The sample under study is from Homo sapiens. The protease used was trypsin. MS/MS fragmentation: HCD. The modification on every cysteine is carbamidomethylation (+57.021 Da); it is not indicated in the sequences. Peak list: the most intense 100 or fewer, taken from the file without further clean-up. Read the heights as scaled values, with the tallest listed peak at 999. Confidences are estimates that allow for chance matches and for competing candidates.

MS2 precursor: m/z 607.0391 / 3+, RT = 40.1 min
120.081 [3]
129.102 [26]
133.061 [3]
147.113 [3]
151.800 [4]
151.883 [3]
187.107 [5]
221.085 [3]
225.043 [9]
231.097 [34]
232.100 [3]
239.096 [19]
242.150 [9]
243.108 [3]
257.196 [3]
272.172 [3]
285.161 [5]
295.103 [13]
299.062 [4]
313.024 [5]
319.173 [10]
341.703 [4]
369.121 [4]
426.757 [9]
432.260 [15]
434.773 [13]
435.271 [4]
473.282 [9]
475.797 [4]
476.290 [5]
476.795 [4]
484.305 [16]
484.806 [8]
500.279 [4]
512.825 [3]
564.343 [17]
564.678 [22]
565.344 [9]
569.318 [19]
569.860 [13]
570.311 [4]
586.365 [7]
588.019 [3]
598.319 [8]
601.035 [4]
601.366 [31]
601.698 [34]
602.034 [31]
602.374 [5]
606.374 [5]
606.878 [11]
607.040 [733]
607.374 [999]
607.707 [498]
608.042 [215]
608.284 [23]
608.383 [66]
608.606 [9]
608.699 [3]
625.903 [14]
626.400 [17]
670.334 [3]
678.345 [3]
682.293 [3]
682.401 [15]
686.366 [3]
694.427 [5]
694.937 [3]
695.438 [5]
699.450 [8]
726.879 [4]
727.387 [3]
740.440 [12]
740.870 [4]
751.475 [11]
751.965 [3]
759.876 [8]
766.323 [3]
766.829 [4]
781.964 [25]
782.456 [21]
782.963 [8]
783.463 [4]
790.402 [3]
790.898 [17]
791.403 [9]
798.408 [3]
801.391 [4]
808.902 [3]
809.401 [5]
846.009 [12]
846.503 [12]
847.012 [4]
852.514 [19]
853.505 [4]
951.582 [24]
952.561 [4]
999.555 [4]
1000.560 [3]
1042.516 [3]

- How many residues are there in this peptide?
  It has 16 residues.

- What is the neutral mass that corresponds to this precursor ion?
  1818.095 Da; that is (m/z − 1.00728) times 3.

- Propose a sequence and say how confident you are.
  KKNQQLKVGILHLGSR
Match confidence: 99%
Also possible: none

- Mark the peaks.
  129.102 = b2++ | 242.150 = int(QL) | 243.108 = int(NQ) | 257.196 = b2 | 285.161 = y5++ | 319.173 = y3 | 341.703 = y6++ | 426.757 = y8++ | 432.260 = y4 | 434.773 = b7++ | 435.271 = b7++ M+1 | 475.797 = b8-NH3++ | 476.290 = y9++ | 476.795 = y9++ M+1 | 484.305 = b8++ | 484.806 = b8++ M+1 | 512.825 = b9++ | 564.343 = y15+++ | 564.678 = y15+++ M+1 | 569.318 = y5 | 601.035 = prec-H2O+++ | 601.366 = prec-NH3+++ | 601.698 = prec-NH3+++ M+1 | 602.034 = prec-NH3+++ M+2 | 607.040 = prec+++ | 607.374 = prec+++ M+1 | 607.707 = prec+++ M+2 | 608.042 = prec+++ M+3 | 625.903 = b11++ | 626.400 = b11++ M+1 | 682.401 = y6 | 694.427 = b12++ | 740.440 = b6 | 781.964 = y14++ | 846.009 = y15++ | 846.503 = y15++ M+1 | 852.514 = y8 | 951.582 = y9